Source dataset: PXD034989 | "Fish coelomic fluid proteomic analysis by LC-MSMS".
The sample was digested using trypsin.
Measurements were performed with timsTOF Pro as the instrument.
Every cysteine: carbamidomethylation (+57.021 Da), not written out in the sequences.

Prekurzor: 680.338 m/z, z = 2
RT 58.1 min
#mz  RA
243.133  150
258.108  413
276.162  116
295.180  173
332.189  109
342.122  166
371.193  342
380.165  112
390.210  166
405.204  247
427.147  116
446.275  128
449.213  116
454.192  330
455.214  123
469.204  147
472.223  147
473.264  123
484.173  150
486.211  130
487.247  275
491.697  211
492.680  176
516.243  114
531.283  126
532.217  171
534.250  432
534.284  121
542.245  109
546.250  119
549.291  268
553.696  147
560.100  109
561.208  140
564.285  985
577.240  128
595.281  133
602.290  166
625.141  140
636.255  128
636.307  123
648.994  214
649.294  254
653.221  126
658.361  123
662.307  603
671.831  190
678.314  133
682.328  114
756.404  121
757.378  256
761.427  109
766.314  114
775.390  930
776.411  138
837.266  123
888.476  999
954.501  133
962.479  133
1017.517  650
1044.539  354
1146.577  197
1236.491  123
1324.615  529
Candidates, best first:
  DVQELLQEETR: 0.99
Mods: none
Elemental formula: C56H94N16O23
Backbone bonds with an ion: 7 of 10
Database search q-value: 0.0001
Fragment matches: {"y7": 888.48, "y9-H2O++": 564.29, "y6": 775.39, "y8": 1017.52, "y5": 662.31, "y4": 534.25, "int(QE)": 258.11, "int(QEL)": 371.19, "b4-H2O": 454.19, "y6-H2O": 757.38, "y3": 405.20, "parent-NH3++": 671.83, "int(EL)": 243.13, "y2": 276.16, "y4-H2O": 516.24}